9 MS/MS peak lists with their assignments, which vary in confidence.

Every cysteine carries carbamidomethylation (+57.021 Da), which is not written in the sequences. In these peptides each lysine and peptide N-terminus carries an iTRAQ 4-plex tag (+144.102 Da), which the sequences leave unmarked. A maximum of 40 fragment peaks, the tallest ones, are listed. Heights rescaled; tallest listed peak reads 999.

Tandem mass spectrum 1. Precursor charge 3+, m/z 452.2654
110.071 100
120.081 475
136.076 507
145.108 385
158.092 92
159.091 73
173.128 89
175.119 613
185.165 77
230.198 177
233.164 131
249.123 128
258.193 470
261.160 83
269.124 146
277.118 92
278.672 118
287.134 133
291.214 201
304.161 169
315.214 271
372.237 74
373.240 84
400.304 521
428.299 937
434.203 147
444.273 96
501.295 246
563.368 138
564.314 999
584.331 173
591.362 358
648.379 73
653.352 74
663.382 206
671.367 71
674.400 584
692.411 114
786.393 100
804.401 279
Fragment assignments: 120.081 [imm. F], 136.076 [imm. Y], 145.108 [intact tag], 158.092 [y1-NH3], 175.119 [y1], 230.198 [a1], 233.164 [int. LF-CO], 249.123 [int. FE-CO], 258.193 [b1], 261.160 [int. LF], 277.118 [int. FE], 287.134 [y2-NH3], 304.161 [y2], 315.214 [b2], 400.304 [a3], 428.299 [b3], 434.203 [y3-NH3], 563.368 [a4], 564.314 [y4], 591.362 [b4], 663.382 [y5], 674.400 [b5-H2O], 692.411 [b5]
Putative peptide: LGIYTVLFER
Confidence: near certain
Calculated mass: 1353.7778 Da | Precursor error: -2.5 ppm

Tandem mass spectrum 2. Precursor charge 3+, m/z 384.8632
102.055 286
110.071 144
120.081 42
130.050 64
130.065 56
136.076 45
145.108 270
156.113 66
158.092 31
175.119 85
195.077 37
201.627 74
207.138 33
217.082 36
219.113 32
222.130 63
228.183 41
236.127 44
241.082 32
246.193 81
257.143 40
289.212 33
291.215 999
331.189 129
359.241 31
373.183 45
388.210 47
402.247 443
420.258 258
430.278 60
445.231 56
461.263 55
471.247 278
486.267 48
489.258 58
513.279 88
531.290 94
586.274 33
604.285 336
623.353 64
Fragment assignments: 102.055 [imm. E], 145.108 [intact tag], 201.627 [y2-H2O(2+)], 217.082 [int. TD], 291.215 [y1], 331.189 [b1], 388.210 [b2], 402.247 [y2-H2O], 420.258 [y2], 461.263 [a3], 471.247 [b3-H2O], 489.258 [b3], 531.290 [y3-H2O], 586.274 [b4-H2O], 604.285 [b4]
Putative peptide: WGTDEEK
Confidence: near certain
Calculated mass: 1151.5702 Da | Precursor error: -2.1 ppm

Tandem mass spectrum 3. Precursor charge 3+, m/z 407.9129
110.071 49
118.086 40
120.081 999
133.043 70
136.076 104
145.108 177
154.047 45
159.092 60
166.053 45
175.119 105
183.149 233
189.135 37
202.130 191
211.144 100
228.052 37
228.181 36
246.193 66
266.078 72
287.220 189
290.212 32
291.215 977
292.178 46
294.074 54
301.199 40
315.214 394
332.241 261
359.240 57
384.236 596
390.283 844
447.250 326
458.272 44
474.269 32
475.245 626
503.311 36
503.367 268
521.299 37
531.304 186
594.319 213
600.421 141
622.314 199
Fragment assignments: 120.081 [imm. F], 133.043 [imm. C(cam)], 145.108 [intact tag], 183.149 [int. PL-CO], 202.130 [b1], 211.144 [int. PL], 287.220 [a2], 291.215 [y1], 315.214 [b2], 390.283 [y2], 447.250 [a3], 475.245 [b3], 503.367 [y3], 594.319 [a4], 600.421 [y4], 622.314 [b4]
Putative peptide: GLCFPLVK
Confidence: near certain
Calculated mass: 1220.7195 Da | Precursor error: -2.1 ppm

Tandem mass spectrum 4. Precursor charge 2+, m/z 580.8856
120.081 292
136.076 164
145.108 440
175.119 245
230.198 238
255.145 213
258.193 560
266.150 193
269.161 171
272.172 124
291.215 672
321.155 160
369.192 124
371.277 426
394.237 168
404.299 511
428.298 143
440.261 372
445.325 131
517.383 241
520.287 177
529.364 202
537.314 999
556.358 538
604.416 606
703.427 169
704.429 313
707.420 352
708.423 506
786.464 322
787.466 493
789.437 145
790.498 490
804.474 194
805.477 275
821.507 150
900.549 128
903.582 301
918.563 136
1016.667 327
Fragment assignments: 145.108 [intact tag], 230.198 [a1], 258.193 [b1], 291.215 [y1], 371.277 [b2], 404.299 [y2], 517.383 [y3], 529.364 [a3], 604.416 [y4], 790.498 [y5], 903.582 [y6]
Putative peptide: LLWSLLK
Confidence: near certain
Calculated mass: 1159.7573 Da | Precursor error: -0.5 ppm

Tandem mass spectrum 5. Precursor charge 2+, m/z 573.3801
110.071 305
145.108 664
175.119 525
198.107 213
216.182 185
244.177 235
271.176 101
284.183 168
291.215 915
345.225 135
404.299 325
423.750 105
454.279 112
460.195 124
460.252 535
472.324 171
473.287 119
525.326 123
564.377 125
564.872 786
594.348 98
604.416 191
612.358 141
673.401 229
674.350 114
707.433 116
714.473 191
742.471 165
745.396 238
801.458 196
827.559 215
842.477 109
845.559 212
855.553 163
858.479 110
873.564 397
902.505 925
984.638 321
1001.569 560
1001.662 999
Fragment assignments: 145.108 [intact tag], 291.215 [y1], 404.299 [y2], 525.326 [b3-NH3], 564.377 [precursor-H2O(2+)], 564.872 [precursor-NH3(2+)], 604.416 [y4], 612.358 [b4-NH3], 714.473 [a5], 742.471 [b5], 827.559 [a6], 845.559 [y6], 855.553 [b6]
Putative peptide: RLQSIIK
Confidence: toss-up
Lower-ranked matches: RLQSLLK - toss-up
Mass alone cannot separate the I and L versions.

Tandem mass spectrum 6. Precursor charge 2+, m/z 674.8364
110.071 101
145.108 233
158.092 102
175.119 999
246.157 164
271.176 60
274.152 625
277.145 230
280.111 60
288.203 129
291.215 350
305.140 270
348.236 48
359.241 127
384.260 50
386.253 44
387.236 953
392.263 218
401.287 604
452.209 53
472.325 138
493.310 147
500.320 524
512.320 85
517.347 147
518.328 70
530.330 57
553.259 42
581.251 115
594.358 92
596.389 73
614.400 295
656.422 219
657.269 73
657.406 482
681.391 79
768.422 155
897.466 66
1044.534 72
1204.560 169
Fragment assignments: 145.108 [intact tag], 277.145 [a1], 291.215 [y1], 305.140 [b1], 392.263 [y2], 452.209 [b2], 493.310 [y3], 553.259 [a3], 581.251 [b3], 594.358 [y4], 681.391 [y5], 768.422 [y6], 897.466 [y7], 1044.534 [y8]
Putative peptide: CFESSTTTK
Confidence: near certain
Calculated mass: 1347.6584 Da | Precursor error: -0.1 ppm

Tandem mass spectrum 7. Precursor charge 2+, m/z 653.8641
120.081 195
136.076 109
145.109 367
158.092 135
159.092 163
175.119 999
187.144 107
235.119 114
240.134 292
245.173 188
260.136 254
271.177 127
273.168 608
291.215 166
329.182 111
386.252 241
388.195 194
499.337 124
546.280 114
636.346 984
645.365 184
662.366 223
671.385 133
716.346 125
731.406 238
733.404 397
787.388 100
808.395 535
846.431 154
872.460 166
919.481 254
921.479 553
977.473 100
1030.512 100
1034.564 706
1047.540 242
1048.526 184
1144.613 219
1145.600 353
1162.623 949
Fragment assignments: 120.081 [imm. F], 145.109 [intact tag], 158.092 [y1-NH3], 175.119 [y1], 245.173 [a1], 271.177 [y2-NH3], 273.168 [b1], 386.252 [b2], 499.337 [b3], 636.346 [y5], 671.385 [b5], 808.395 [y7], 872.460 [b7], 921.479 [y8], 1034.564 [y9]
Putative peptide: QLLGDSNFLR
Confidence: near certain
Calculated mass: 1305.7163 Da | Precursor error: -2.0 ppm

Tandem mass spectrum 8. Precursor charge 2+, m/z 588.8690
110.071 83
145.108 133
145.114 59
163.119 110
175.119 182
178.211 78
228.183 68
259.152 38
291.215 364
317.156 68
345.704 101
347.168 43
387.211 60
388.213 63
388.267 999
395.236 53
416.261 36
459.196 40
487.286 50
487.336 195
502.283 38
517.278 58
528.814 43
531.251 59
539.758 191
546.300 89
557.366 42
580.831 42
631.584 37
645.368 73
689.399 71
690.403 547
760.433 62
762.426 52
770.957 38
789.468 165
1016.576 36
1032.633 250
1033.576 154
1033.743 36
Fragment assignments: 145.108 [intact tag], 291.215 [y1], 345.704 [b4(2+)], 388.267 [y2], 395.236 [b5(2+)], 487.336 [y3], 557.366 [b3-H2O], 690.403 [b4], 760.433 [y6], 789.468 [b5]
Putative peptide: KGTDVPK
Confidence: very likely
Calculated mass: 1175.7239 Da | Precursor error: -0.4 ppm

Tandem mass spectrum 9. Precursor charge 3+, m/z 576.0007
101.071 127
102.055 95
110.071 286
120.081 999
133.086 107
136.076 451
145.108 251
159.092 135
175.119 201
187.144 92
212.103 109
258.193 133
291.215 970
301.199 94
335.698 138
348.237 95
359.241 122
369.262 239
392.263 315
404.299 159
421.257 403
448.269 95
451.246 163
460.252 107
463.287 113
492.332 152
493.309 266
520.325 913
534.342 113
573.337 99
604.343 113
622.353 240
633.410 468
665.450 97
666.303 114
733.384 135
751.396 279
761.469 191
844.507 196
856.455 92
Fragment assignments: 101.071 [imm. Q], 102.055 [imm. E], 136.076 [imm. Y], 145.108 [intact tag], 258.193 [b1], 291.215 [y1], 392.263 [y2], 421.257 [b2], 492.332 [a3], 493.309 [y3], 520.325 [b3], 604.343 [y4-H2O], 622.353 [y4], 633.410 [b4], 733.384 [y5-H2O], 751.396 [y5], 761.469 [b5], 844.507 [b6-H2O]
Putative peptide: LYVIQTLEETTK
Confidence: near certain
Calculated mass: 1724.9804 Da | Precursor error: -0.1 ppm

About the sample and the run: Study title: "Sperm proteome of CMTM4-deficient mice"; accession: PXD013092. The sample was sourced from Mus musculus. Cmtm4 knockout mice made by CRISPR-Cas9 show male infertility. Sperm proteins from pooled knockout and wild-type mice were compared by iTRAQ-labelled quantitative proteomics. Conditions of this sample: material: sperm; itraq mix: Cmtm4 knockout and wild type. Protein cleavage by trypsin. For these measurements the instrument was Q Exactive.